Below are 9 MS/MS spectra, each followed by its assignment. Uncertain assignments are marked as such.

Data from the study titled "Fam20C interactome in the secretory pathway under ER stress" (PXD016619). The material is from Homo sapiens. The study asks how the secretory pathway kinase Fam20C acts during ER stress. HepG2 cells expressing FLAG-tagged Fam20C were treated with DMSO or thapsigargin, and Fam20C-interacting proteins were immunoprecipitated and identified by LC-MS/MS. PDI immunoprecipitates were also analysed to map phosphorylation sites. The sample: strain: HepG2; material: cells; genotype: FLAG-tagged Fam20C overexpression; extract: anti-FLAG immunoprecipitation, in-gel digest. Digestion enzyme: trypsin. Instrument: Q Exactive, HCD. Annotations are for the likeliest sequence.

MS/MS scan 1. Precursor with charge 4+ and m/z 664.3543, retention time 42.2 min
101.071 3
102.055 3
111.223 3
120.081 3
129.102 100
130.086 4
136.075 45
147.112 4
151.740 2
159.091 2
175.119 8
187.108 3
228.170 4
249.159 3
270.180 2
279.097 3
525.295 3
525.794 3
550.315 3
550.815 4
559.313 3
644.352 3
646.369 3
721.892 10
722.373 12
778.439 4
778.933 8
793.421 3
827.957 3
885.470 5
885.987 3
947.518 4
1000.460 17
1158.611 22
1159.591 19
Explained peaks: y1 +K at 147.112 | y5 at 646.369 | y8 +ATQ(deam) at 947.518 | y10 +PN at 1158.611 | y13(2+) +GVK at 721.892 | y14(2+) +L at 778.439 | y15(2+) +V at 827.957 | y16(2+) +D at 885.470 | b2 +VK at 228.170 | b5 +ETT at 559.313 | b6 +Y at 722.373 | b8 +YD at 1000.460 | y1-H2O at 129.102 | y1-NH3 at 130.086 | int VLG at 270.180 | int YD at 279.097 | imm E at 102.055 | imm Y at 136.075
Peptide call: VKETTYYDVLGVKPNATQ(deam)EELKK [uncertain]; alternatively VKETTYYDVLGVKPN(deam)ATQEELKK [uncertain]
The peaks do not settle the modification site.

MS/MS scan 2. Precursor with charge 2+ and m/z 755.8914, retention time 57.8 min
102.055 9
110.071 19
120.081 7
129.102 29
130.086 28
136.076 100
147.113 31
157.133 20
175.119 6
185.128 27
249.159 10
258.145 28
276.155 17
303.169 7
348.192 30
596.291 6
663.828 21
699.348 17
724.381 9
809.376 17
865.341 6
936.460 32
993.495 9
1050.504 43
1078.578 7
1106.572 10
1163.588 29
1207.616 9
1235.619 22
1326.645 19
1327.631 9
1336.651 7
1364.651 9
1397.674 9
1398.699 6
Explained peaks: y1 +K at 147.113 | y2 +E at 276.155 | y8 at 936.460 | y9 +N at 1050.504 | y10 +I at 1163.588 | y11 +Y at 1326.645 | y11(2+) at 663.828 | y12 +A at 1397.674 | y12(2+) at 699.348 | b2 +LA at 185.128 | b3 +Y at 348.192 | b7 at 809.376 | b9 +LA at 993.495 | b10 +L at 1106.572 | b11 +E at 1235.619 | b12 +E at 1364.651 | y1-H2O at 129.102 | y1-NH3 at 130.086 | y2-H2O at 258.145 | a2 at 157.133 | imm E at 102.055 | imm Y at 136.076
Peptide call: LAYINPDLALEEK + a sodium ion in place of a proton (+21.982 Da) (site open) [probable]

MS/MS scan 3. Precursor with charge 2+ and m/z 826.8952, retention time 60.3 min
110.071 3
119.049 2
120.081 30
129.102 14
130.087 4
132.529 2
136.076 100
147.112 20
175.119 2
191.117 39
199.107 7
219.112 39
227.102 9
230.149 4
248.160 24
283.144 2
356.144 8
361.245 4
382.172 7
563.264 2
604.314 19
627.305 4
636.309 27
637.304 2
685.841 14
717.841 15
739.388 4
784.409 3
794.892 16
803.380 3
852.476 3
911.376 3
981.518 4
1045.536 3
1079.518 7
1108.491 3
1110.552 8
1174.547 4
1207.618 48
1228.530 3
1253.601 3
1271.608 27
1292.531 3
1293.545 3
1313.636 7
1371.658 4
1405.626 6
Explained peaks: y1 +K at 147.112 | y2 +T at 248.160 | y3 +L at 361.245 | y10 at 1174.547 | y11 +P at 1271.608 | y11(2+) at 636.309 | y12(2+) +Y at 717.841 | b2 +AF at 219.112 | b3 +Y at 382.172 | b11 at 1292.531 | b12 +L at 1405.626 | y1-H2O at 129.102 | y1-NH3 at 130.087 | y2-H2O at 230.149 | y9-CH4SO at 981.518 | y11-CH4SO at 1207.618 | y11-H2O at 1253.601 | y11-CH4SO(2+) at 604.314 | y11-H2O(2+) at 627.305 | y12-CH4SO(2+) at 685.841 | a2 at 191.117 | parent-CH4SO(2+) at 794.892 | int PE-CO at 199.107 | int PE at 227.102 | imm F at 120.081 | imm Y at 136.076 | b11 13C at 1293.545
Peptide call: AFYPEEISSM(ox)VLTK and a sodium ion in place of a proton (+21.982 Da), position not fixed by the fragments [probable]

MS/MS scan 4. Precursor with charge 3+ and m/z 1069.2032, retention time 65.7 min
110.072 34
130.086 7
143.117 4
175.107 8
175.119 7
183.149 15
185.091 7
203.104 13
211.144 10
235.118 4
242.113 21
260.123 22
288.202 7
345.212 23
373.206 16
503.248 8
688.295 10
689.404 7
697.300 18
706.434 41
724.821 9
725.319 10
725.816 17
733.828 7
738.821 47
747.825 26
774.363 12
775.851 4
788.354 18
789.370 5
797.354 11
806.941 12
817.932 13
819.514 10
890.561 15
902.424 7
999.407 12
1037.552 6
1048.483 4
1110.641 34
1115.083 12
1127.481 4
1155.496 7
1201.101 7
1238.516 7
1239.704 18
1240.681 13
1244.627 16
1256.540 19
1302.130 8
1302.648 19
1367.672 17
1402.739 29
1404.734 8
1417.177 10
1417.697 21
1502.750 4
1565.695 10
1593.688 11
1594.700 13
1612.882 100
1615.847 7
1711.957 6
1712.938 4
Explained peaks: y1 +R at 175.119 | y2 +L at 288.202 | y6 at 706.434 | y7 +L at 819.514 | y8 +A at 890.561 | y10 +GY at 1110.641 | y11 +E at 1239.704 | y12 +Y at 1402.739 | y14 +PI at 1612.882 | y14(2+) at 806.941 | y15 +V at 1711.957 | y22(2+) at 1201.101 | y23(2+) +S at 1244.627 | y24(2+) +D at 1302.130 | y25(2+) +M at 1367.672 | y26(2+) +V at 1417.177 | b2 +TT at 203.104 | b3 +G at 260.123 | b4 +I at 373.206 | b10 at 999.407 | b12 +GV at 1155.496 | b13 +T at 1256.540 | b14(2+) +H at 697.300 | b15(2+) +T at 747.825 | b16 +V at 1593.688 | b16(2+) at 797.354 | b18(2+) +PI at 902.424 | b20(2+) +YE at 1048.483 | y6-NH3 at 689.404 | y6-NH3(2+) at 345.212 | b2-H2O at 185.091 | b3-H2O at 242.113 | b13-H2O at 1238.516 | b14-H2O(2+) at 688.295 | b15-H2O(2+) at 738.821 | b16-H2O(2+) at 788.354 | a2 at 175.107 | int PI-CO at 183.149 | int PI at 211.144 | int PH at 235.118 | int PIYE at 503.248 | imm H at 110.072 | b16 13C at 1594.700
Peptide call: TTGIVMDSGDGVTHTVPIYEGYALPHAILR plus a sodium ion in place of a proton (+21.982 Da), site not determined [probable]

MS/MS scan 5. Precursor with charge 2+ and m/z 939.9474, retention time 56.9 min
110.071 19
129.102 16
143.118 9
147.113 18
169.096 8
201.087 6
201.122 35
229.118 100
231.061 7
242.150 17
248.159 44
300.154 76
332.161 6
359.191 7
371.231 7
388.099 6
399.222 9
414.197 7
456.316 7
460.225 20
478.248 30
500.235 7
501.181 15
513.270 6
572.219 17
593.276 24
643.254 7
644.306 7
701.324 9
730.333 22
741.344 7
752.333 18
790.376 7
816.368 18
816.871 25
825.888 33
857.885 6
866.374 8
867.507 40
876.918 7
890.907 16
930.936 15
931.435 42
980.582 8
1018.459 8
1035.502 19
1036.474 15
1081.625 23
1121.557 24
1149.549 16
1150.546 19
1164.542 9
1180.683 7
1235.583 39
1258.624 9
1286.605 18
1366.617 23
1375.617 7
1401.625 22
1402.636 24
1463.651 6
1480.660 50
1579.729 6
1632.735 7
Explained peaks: y1 +K at 147.113 | y2 +T at 248.159 | y4 +TE at 478.248 | y5 +D at 593.276 | y6 +H at 730.333 | y10 at 1164.542 | y11 +A at 1235.583 | y12 +M at 1366.617 | y13 +N at 1480.660 | y14 +V at 1579.729 | y14(2+) at 790.376 | y15(2+) +A at 825.888 | b2 +VE at 229.118 | b3 +A at 300.154 | b4 +V at 399.222 | b5 +N at 513.270 | b6 +M at 644.306 | b8 +AE(na) at 866.374 | b10 +GI at 1036.474 | b11 +I at 1149.549 | b12 +H at 1286.605 | b13 +D at 1401.625 | b13(2+) at 701.324 | b15(2+) +TE at 816.368 | y1-H2O at 129.102 | y3-H2O at 359.191 | y13-NH3 at 1463.651 | b10-H2O at 1018.459 | b16-H2O(2+) at 857.885 | a2 at 201.122 | a11 at 1121.557 | a12 at 1258.624 | parent-H2O(2+) at 930.936 | parent-NH3(2+) at 931.435 | int EA at 201.087 | int EAVN at 414.197 | imm H at 110.071 | b15(2+) 13C at 816.871 | b11 13C at 1150.546 | b13 13C at 1402.636
Peptide call: VEAVNMAEGIIHDTETK plus a sodium ion in place of a proton (+21.982 Da), site not determined [probable]

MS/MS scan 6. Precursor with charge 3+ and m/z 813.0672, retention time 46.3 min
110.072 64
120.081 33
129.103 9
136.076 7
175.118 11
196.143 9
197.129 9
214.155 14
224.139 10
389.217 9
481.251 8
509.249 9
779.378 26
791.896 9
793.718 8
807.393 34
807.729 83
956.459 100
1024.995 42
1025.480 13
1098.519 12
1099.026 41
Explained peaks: y1 +R at 175.118 | y7 at 779.378 | y17(2+) at 956.459 | y18(2+) +H at 1024.995 | y19(2+) +F at 1098.519 | b3 +QLF at 389.217 | b2-H2O at 224.139 | b4-NH3 at 509.249 | a2 at 214.155 | parent-NH3(3+) at 807.393 | imm H at 110.072 | imm F at 120.081 | imm Y at 136.076 | parent-NH3(3+) 13C at 807.729
Peptide call: QLFHPEQLITGKEDAANNYAR with a sodium ion in place of a proton (+21.982 Da); the site is not settled [uncertain]

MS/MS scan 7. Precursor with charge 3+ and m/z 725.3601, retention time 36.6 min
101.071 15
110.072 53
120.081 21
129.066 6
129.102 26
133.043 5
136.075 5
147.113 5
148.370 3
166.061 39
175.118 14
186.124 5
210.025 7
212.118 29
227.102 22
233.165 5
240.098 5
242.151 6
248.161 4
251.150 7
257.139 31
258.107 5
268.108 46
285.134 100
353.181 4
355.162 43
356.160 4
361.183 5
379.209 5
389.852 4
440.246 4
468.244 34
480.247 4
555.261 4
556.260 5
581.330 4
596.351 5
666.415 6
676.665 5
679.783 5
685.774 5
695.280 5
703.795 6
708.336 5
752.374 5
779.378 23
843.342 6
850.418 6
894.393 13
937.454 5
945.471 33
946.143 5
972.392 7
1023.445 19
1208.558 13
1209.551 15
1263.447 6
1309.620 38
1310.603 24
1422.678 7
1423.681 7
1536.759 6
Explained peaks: y1 +R at 175.118 | y6 at 708.336 | y7 +A at 779.378 | y8 +D at 894.393 | y9 +E at 1023.445 | y11 +GK at 1208.558 | y12 +T at 1309.620 | y13 +I at 1422.678 | y17(2+) at 945.471 | b2 +FH at 285.134 | b6 at 752.374 | a2 at 257.139 | int GK at 186.124 | int PE at 227.102 | int EQ-H2O at 240.098 | int QL at 242.151 | int EQ at 258.107 | int PEQ at 355.162 | int PEQL at 468.244 | int PEQLI at 581.330 | imm Q at 101.071 | imm H at 110.072 | imm F at 120.081 | imm Y at 136.075 | y13 13C at 1423.681
Peptide call: FHPEQLITGKEDAANNYAR [secure]
Chemical formula: C95H144N28O31
Mass error: +1.5 ppm
Matched intensity: 61%

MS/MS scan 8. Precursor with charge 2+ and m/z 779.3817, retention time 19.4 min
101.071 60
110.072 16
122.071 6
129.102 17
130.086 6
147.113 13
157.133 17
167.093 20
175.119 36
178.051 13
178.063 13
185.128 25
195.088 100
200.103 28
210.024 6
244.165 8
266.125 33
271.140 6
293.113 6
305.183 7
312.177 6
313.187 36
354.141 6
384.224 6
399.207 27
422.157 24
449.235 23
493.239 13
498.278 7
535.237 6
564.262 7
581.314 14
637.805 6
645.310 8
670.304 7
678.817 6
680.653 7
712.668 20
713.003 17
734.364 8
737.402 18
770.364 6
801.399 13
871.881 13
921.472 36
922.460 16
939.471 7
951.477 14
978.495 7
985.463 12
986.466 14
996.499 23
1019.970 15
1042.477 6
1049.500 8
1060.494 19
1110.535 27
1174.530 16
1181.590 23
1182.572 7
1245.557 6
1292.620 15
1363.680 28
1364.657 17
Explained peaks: y1 +R at 175.119 | y2 +H at 312.177 | y3 +S at 399.207 | y4 +V at 498.278 | y5 +M(ox) at 645.310 | y7 +GV at 801.399 | y10 +NGW(ox) at 1174.530 | y11 +A at 1245.557 | b2 +LA at 185.128 | b3 +Q at 313.187 | b4 +A at 384.224 | b10 at 1060.494 | y5-CH4SO at 581.314 | y7-CH4SO at 737.402 | y8-H2O at 985.463 | y8-NH3 at 986.466 | y8-H2O(2+) at 493.239 | y9-CH4SO at 996.499 | y12-NH3(2+) at 678.817 | b10-H2O at 1042.477 | a2 at 157.133 | parent-H2O(2+) at 770.364 | int AQA at 271.140 | imm Q at 101.071 | imm H at 110.072
Peptide call: LAQANGW(ox)GVM(ox)VSHR [favoured]

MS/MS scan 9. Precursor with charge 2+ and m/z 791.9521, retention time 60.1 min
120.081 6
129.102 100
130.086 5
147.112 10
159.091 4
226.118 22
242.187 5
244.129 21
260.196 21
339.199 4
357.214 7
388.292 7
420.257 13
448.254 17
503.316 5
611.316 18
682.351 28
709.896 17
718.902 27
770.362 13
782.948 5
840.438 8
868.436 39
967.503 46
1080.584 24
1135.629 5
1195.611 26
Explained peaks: y1 +K at 147.112 | y2 +L at 260.196 | y3 +K at 388.292 | y4 +D at 503.316 | y9 at 1135.629 | b4 at 448.254 | b5 +Y at 611.316 | b6 +A at 682.351 | b7 +W at 868.436 | b8 +V at 967.503 | b9 +L at 1080.584 | b10 +D at 1195.611 | b12(2+) +KL at 718.902 | y1-H2O at 129.102 | y1-NH3 at 130.086 | y2-H2O at 242.187 | b12-H2O(2+) at 709.896 | a4 at 420.257 | a7 at 840.438 | parent-H2O(2+) at 782.948 | int DK at 244.129 | int LDK at 357.214 | imm F at 120.081 | imm W at 159.091
Peptide call: GSFK(me2)YAWVLDKLK [probable]
Chemical formula: C78H119N17O18
Mass error: -1.4 ppm
Matched intensity: 92%